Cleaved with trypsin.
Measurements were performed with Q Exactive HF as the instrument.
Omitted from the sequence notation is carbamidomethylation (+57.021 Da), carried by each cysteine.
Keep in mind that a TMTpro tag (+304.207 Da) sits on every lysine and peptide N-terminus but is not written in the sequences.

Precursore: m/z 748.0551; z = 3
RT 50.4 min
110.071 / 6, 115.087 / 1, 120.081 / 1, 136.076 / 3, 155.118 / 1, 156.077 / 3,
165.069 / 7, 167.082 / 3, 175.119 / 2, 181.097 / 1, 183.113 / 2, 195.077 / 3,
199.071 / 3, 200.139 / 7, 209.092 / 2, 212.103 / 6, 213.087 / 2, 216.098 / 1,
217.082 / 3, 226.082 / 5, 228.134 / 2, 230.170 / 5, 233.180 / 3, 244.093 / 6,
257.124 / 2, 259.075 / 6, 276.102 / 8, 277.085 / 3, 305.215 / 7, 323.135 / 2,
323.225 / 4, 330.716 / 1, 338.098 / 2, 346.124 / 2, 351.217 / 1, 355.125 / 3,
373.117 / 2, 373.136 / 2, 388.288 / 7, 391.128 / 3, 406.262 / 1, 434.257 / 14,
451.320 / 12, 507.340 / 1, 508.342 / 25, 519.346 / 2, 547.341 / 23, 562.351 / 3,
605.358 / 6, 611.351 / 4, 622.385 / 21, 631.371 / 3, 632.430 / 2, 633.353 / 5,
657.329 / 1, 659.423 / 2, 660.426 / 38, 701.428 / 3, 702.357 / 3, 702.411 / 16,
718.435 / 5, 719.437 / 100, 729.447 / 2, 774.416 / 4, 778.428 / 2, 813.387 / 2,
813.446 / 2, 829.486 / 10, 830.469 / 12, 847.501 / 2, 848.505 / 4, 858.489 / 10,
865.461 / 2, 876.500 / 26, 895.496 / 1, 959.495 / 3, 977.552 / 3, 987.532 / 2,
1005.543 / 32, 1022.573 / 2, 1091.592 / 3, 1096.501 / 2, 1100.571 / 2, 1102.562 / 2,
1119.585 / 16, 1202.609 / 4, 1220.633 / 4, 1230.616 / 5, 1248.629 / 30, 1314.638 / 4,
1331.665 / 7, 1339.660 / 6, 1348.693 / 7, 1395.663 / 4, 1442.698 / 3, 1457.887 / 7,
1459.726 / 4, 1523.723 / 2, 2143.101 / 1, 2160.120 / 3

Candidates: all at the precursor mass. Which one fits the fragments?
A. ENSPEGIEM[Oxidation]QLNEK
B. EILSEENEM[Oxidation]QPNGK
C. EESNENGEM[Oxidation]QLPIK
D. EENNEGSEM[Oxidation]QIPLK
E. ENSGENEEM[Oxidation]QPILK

Candidate B.

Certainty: 99%
What each peak is: y1 (451.320) | y2 (508.342) | y3 (622.385) | y4 (719.437) | y5 (847.501) | b1 (434.257) | b2 (547.341) | b3 (660.426) | b5 (876.500) | b6 (1005.543) | b7 (1119.585) | b8 (1248.629) | b9 (1395.663) | b10 (1523.723) | y3-NH3 (605.358) | y4-H2O (701.428) | y4-NH3 (702.411) | y5-NH3 (830.469) | b4-H2O (729.447) | b5-H2O (858.489) | b6-H2O (987.532) | b7-NH3 (1102.562) | b8-H2O (1230.616) | b9-CH4SO (1331.665) | b10-CH4SO (1459.726) | a1 (406.262) | a2 (519.346) | a3 (632.430) | a5 (848.505) | a6 (977.552) | a7 (1091.592) | a8 (1220.633) | int. SE-H2O (199.071) | int. PN (212.103) | int. EN-CO (216.098) | int. SE (217.082) | int. EN-H2O (226.082) | int. EN (244.093) | int. EM[Oxidation]-H2O (259.075) | int. M[Oxidation]Q (276.102) | int. EM[Oxidation] (277.085) | int. SEE (346.124) | int. EEN-H2O (355.125) | int. NEM[Oxidation]-H2O (373.117) | int. EEN (373.136) | int. NEM[Oxidation] (391.128) | tag ion (305.215)